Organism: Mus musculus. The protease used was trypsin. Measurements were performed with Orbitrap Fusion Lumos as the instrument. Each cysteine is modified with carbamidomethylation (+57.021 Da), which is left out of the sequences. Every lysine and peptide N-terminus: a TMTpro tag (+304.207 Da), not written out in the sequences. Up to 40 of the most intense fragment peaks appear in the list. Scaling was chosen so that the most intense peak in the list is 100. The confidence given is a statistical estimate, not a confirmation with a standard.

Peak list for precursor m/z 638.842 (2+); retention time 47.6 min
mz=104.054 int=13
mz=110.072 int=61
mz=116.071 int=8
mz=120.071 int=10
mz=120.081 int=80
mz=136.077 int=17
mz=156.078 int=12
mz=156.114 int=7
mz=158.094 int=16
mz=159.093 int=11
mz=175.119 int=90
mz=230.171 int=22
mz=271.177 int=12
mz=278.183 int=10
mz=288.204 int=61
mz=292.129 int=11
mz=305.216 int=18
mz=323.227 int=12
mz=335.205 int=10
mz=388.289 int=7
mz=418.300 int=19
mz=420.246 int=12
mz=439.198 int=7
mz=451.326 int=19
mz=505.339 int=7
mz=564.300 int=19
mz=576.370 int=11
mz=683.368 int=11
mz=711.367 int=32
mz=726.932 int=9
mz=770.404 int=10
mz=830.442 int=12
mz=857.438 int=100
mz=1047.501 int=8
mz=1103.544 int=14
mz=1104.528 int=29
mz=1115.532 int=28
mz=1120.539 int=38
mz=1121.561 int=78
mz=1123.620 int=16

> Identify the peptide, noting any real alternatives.
DSGFFMLR 99%

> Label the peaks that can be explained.
104.054,imm M
120.081,imm F
158.094,y1-NH3
175.119,y1
271.177,y2-NH3
288.204,y2
292.129,int(SGF)
305.216,intact tag
420.246,b1
439.198,int(SGFF)
564.300,b3
683.368,a4
711.367,b4
770.404,y6
857.438,y7

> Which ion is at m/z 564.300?
Identity of m/z 564.300: b3 - the first 3 residues (DSG), charge 1+.

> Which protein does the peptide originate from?
Mitogen-activated protein kinase kinase kinase 5 (Map3k5, O35099), residues 1045 to 1052.

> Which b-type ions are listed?
b1, b3 and b4.

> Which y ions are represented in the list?
y1, y2, y6 and y7.